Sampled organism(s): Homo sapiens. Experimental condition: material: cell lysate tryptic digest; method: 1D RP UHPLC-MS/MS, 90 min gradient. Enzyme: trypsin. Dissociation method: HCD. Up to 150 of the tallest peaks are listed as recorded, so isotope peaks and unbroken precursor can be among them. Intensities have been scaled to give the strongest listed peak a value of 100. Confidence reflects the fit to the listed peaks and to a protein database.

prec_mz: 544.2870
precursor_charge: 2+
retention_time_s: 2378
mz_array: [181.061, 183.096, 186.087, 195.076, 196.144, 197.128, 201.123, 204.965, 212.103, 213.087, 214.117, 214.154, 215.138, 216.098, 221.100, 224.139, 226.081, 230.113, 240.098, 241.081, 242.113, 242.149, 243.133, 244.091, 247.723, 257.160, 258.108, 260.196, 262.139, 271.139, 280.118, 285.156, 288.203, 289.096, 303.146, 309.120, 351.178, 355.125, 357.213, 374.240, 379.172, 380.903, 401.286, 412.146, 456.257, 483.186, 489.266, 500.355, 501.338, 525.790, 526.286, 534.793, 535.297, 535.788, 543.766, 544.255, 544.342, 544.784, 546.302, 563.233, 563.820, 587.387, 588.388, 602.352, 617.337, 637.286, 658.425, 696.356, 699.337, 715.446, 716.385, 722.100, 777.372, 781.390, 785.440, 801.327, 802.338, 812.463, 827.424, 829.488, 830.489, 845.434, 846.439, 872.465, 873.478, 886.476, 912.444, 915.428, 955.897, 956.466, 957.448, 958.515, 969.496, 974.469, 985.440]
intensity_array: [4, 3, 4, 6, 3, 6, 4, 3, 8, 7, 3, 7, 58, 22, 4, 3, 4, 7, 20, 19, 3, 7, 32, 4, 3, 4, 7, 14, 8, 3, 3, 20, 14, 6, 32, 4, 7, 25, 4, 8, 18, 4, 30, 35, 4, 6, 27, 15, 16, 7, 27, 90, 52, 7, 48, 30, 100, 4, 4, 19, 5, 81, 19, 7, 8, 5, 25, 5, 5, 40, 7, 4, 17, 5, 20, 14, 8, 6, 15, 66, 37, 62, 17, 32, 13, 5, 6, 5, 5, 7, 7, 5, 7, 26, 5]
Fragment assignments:
  534.79 prec-18^2
  587.39 y_5
  829.49 y_8
  535.30 prec-18^2 iso1
  715.45 y_7
  830.49 y_8 iso1
  412.15 b_4-17
  401.29 y_3
  355.13 b_3-17
  658.43 y_6
  216.10 internal GAS
  240.10 b_2-18
  241.08 b_2-17
  588.39 y_5 iso1
  500.36 y_4
  288.20 y_2
  258.11 b_2
  230.11 a_2
  812.46 y_8-17
  483.19 b_5-17
  781.39 b_8-18
  226.08 internal EN-18
  244.09 internal EN
Candidate: QENGASVILR via the M+1 peak
Certainty: likely
Lower-ranked matches: Q(deam)ENGASVILR, long shot
From protein: Elongation factor 1-delta (EEF1D, P29692)
Taxon: Homo sapiens
Neutral mass: 1086.559 Da (M+1 peak)